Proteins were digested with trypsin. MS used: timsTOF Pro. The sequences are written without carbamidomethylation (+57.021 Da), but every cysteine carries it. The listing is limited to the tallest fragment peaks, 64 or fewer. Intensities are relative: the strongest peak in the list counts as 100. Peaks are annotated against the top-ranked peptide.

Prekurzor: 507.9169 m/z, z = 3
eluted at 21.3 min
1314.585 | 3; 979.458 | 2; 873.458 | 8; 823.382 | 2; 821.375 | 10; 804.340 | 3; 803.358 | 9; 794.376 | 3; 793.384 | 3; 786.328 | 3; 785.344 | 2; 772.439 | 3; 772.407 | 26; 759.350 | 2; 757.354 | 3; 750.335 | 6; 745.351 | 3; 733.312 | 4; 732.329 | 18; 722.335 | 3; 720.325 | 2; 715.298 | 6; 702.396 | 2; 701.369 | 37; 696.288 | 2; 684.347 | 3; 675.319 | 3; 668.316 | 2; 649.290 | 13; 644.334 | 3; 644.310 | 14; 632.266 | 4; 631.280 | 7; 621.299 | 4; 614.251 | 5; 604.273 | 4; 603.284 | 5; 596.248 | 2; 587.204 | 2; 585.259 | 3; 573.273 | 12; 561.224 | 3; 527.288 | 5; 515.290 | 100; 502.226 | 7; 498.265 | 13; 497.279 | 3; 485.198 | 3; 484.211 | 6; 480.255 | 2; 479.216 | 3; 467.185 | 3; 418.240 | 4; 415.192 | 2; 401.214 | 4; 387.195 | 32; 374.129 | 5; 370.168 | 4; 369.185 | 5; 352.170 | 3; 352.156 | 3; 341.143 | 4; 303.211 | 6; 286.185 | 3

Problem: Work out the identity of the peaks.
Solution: y2 (303.211), y3 (418.240), y4 (515.290), y5 (701.369), y6 (772.407), y7 (873.458), b4 (415.192), b5 (502.226), b6 (649.290), b7 (750.335), b8 (821.375), y2-NH3 (286.185), y3-NH3 (401.214), y4-H2O (497.279), y4-NH3 (498.265), y5-NH3 (684.347), b3-NH3 (341.143), b5-H2O (484.211), b5-NH3 (485.198), b6-H2O (631.280), b6-NH3 (632.266), b7-H2O (732.329), b7-NH3 (733.312), b8-H2O (803.358), b8-NH3 (804.340), a4 (387.195), a6 (621.299), a8 (793.384), internal PDR (369.185), internal NDGS (374.129)

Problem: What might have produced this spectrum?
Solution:
1) KNDGSFTAWPDRK (99%)